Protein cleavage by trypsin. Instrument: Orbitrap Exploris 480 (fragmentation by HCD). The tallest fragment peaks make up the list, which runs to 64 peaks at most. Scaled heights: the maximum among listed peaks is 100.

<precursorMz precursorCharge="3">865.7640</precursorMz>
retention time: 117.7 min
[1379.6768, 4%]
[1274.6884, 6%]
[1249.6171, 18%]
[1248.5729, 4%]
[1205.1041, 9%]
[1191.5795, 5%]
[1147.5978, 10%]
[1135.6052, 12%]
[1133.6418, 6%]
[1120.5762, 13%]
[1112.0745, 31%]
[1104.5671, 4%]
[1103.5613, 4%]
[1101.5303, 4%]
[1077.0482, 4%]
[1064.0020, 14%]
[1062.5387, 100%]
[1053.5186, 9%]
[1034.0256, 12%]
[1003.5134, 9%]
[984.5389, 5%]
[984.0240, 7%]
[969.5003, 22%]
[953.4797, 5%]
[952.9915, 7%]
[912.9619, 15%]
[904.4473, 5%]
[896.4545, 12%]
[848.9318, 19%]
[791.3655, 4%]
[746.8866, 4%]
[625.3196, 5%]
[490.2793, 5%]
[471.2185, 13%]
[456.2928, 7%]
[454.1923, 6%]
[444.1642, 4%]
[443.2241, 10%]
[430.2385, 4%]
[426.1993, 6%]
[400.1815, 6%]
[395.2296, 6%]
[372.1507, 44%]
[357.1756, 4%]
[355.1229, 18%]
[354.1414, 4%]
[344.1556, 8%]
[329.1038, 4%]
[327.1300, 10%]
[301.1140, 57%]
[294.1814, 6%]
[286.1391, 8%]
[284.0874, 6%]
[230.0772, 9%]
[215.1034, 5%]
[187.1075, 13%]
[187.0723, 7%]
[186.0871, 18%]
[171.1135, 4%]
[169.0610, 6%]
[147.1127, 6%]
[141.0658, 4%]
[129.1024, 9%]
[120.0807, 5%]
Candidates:
1. ANDAVGELQGFIEDSRGPLTETFK selected as M+1 | 90%
Intensity explained: 74% | Cleavages seen: 15 of 23 | Observed mass: 2594.270 Da (M+1 peak)
Identified fragments:
immonium F 120.08
y1-H2O 129.10
y1 147.11
b2-NH3 169.06
int AV 171.11
b2 186.09
int DA 187.07
int ND 230.08
b3-NH3 284.09
int DAV 286.14
y2 294.18
b3 301.11
a4 344.16
b4-H2O 354.14
b4-NH3 355.12
int AVGE 357.18
b4 372.15
y3 395.23
int NDAV 400.18
a5 443.22
b5-NH3 454.19
b5 471.22
y5 625.32
y13++ 746.89
y15++ 848.93
y16-NH3++ 904.45
y16++ 912.96
y17++ 969.50
y18++ 1034.03
y19-H2O++ 1053.52
y19++ 1062.54
y20-NH3++ 1103.56
y20++ 1112.07
y10 1135.61
y21++ 1147.60
y22++ 1205.10
y12 1379.68